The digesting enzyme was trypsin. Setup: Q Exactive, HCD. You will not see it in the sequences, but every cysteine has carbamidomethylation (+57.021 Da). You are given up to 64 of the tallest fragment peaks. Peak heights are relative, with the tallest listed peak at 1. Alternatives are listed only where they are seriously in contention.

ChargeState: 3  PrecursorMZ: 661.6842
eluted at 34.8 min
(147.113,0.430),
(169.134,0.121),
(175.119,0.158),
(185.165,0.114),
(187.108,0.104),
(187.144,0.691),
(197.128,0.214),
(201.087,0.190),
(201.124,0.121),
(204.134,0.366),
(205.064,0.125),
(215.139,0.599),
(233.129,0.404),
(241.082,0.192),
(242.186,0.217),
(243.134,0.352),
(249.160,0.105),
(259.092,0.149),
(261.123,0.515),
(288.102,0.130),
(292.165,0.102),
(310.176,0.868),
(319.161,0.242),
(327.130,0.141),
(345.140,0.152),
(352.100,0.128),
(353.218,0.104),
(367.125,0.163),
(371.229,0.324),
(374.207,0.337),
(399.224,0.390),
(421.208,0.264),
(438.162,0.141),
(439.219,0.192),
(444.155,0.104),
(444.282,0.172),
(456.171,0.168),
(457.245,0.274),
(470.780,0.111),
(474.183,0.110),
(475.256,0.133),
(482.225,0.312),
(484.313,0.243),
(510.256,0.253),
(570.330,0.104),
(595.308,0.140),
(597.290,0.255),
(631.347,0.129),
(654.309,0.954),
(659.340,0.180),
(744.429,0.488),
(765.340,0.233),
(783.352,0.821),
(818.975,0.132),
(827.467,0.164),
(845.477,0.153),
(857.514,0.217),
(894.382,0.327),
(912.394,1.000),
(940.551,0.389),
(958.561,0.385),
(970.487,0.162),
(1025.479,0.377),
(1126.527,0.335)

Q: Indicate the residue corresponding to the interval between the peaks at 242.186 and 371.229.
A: The peaks are 129.043 apart, matching glutamate (E) with residue mass 129.043.

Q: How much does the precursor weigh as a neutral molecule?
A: Taking the proton mass 1.00728 off the m/z and then multiplying by 3 gives 1982.031 Da.

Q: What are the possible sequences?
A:
  IKELPYLTLEEGSAEYK | 0.99

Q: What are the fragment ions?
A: y_1 = 147.113, y_2 = 310.176, y_3 = 439.219, y_4 = 510.256, y_5 = 597.290, y_6 = 654.309, y_7 = 783.352, y_8 = 912.394, y_9 = 1025.479, y_10 = 1126.527, b_2 = 242.186, b_3 = 371.229, b_4 = 484.313, b_6 = 744.429, b_7 = 857.514, b_8 = 958.561, y_2-H2O = 292.165, y_3-H2O = 421.208, y_7-H2O = 765.340, y_8-H2O = 894.382, b_3-H2O = 353.218, b_8-H2O = 940.551, b_8-H2O²⁺ = 470.780, LT-CO internal = 187.144, LT-H2O internal = 197.128, AE internal = 201.087, LT internal = 215.139, PY-CO internal = 233.129, EE-H2O internal = 241.082, EL internal = 243.134, EE internal = 259.092, PY internal = 261.123, EGSA internal = 345.140, LPY internal = 374.207, PYLT internal = 475.256

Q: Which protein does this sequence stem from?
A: Pyruvate dehydrogenase E1 component (aceE, B6ELF6), residues 434 to 450.

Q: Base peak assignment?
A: You are looking at y_8 at m/z 912.394, which corresponds to the last 8 residues (EEGSAEYK), charge 1+.

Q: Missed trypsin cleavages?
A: The peptide has 1, after K2.